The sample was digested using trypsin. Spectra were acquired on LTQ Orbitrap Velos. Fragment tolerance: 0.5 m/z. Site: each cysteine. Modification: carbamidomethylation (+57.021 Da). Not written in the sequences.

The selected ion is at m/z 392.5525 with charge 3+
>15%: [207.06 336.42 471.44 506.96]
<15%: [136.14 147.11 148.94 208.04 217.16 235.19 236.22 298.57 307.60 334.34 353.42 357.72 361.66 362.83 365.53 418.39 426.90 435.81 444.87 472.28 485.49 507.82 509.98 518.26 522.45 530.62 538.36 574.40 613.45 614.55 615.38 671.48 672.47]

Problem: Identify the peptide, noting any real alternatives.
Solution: YAAEQPLKGAK (95%)

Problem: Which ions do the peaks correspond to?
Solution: y6 = 613.45, y8++ = 435.81, y9++ = 471.44, y10++ = 506.96, b2 = 235.19, y7-NH3++ = 362.83, y8-H2O++ = 426.90, a2 = 207.06, y6 iso1 = 614.55